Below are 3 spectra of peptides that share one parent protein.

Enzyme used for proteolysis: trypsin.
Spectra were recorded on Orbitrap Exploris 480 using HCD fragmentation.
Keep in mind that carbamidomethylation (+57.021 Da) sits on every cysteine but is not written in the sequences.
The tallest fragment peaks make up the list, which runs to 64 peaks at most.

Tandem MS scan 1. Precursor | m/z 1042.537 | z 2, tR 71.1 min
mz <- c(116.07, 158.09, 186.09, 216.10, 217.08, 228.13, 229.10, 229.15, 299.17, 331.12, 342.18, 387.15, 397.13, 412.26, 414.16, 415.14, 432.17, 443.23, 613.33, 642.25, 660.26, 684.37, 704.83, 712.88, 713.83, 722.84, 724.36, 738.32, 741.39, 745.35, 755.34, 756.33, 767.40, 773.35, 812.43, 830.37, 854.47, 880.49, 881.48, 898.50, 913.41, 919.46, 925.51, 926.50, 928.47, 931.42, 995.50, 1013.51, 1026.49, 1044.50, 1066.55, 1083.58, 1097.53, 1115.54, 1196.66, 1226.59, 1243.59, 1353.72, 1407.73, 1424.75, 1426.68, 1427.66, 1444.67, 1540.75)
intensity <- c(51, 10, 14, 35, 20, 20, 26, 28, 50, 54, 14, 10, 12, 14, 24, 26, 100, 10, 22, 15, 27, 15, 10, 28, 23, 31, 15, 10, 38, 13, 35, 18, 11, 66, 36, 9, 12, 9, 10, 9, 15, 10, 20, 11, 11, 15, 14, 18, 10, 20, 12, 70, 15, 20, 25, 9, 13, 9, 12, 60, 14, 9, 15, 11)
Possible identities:
#1 TNDTPMIGTLAGANSLLNALP [confident, 98%]
Ions assigned: 116.07 = y1 | 158.09 = internal-AN-CO | 186.09 = internal-AN | 216.10 = b2 | 217.08 = internal-DT | 228.13 = internal-LN | 229.10 = internal-PM | 229.15 = y2 | 299.17 = internal-LNA | 331.12 = b3 | 342.18 = internal-PMI | 412.26 = internal-LLNA | 414.16 = b4-H2O | 415.14 = b4-NH3 | 432.17 = b4 | 443.23 = internal-TPMI | 642.25 = b6-H2O | 660.26 = b6 | 745.35 = a7 | 755.34 = b7-H2O | 773.35 = b7 | 830.37 = b8 | 913.41 = b9-H2O | 931.42 = b9 | 1026.49 = b10-H2O | 1044.50 = b10 | 1097.53 = b11-H2O | 1115.54 = b11 | 1243.59 = b13 | 1444.67 = b15

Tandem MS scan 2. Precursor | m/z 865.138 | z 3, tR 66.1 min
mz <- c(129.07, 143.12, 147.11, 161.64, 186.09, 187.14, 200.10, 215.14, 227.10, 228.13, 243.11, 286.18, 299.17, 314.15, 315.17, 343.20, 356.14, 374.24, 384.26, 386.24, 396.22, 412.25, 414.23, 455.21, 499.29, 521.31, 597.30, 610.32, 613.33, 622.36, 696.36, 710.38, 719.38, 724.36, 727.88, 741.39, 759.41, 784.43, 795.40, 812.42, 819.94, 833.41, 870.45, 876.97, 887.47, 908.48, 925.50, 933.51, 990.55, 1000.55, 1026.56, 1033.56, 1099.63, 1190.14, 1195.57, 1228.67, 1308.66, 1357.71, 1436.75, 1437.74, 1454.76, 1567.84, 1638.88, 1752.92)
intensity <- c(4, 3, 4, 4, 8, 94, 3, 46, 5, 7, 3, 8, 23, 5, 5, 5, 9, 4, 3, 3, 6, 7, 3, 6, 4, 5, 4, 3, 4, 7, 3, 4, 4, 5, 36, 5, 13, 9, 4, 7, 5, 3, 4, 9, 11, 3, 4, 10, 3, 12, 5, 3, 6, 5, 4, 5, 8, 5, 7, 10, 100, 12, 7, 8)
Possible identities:
#1 TLAGANSLLNALPEEVIQHTFNLK [confident, 99%]
Ions assigned: 129.07 = internal-AG | 147.11 = y1 | 186.09 = internal-AN | 187.14 = a2 | 200.10 = internal-AGA | 215.14 = b2 | 227.10 = internal-PE | 228.13 = internal-LN | 243.11 = internal-GAN | 286.18 = b3 | 299.17 = internal-LNA | 314.15 = internal-AGAN | 315.17 = internal-NSL | 343.20 = b4 | 356.14 = internal-PEE | 374.24 = y3 | 386.24 = a5 | 396.22 = b5-H2O | 412.25 = internal-LLNA | 414.23 = b5 | 455.21 = internal-PEEV | 521.31 = y4 | 597.30 = b7-H2O | 622.36 = y5 | 696.36 = internal-PEEVIQ | 710.38 = b8-H2O | 719.38 = y12-NH3²⁺ | 727.88 = y12²⁺ | 759.41 = y6 | 784.43 = y13²⁺ | 819.94 = y14²⁺ | 870.45 = y7-NH3 | 876.97 = y15²⁺ | 887.47 = y7 | 933.51 = y16²⁺ | 1000.55 = y8 | 1026.56 = b11 | 1033.56 = y18²⁺ | 1099.63 = y9 | 1190.14 = y22²⁺ | 1228.67 = y10 | 1357.71 = y11 | 1436.75 = y12-H2O | 1437.74 = y12-NH3 | 1454.76 = y12 | 1567.84 = y13 | 1638.88 = y14 | 1752.92 = y15

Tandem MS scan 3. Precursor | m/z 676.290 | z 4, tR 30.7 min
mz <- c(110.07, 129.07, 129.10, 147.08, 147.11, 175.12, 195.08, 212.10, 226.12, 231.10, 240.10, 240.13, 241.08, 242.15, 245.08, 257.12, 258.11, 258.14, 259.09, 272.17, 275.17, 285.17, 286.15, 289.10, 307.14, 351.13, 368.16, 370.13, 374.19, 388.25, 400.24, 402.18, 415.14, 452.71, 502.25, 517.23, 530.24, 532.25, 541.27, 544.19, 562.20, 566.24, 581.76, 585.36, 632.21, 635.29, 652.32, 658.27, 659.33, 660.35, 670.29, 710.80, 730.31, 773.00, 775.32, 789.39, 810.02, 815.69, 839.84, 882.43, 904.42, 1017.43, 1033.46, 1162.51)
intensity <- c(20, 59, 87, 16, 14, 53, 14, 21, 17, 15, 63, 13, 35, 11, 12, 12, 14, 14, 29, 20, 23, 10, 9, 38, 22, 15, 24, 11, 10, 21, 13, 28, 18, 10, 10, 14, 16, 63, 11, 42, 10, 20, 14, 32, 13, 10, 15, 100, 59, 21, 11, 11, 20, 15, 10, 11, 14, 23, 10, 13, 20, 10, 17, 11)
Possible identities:
#1 EQQQRPQEEEEEEEDEKPQCK [confident, 99%]
Ions assigned: 129.10 = y1-H2O | 147.11 = y1 | 240.10 = b2-H2O | 241.08 = b2-NH3 | 258.11 = b2 | 307.14 = y2 | 368.16 = b3-H2O | 452.71 = y7²⁺ | 517.23 = y8²⁺ | 532.25 = y4 | 581.76 = y9²⁺ | 652.32 = b5-H2O | 660.35 = y5 | 710.80 = y11²⁺ | 730.31 = y17³⁺ | 773.00 = y18³⁺ | 775.32 = y12²⁺ | 789.39 = y6 | 815.69 = y19³⁺ | 839.84 = y13²⁺ | 904.42 = y7 | 1033.46 = y8 | 1162.51 = y9

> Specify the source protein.
Glycinin G1 (GY1, P04776, Glycine max).

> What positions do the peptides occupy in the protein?
EQQQRPQEEEEEEEDEKPQCK (271-291), TNDTPMIGTLAGANSLLNALP (436-456), TLAGANSLLNALPEEVIQHTFNLK (444-467).

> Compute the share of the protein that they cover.
The covered part amounts to 53 of 495 residues (11%).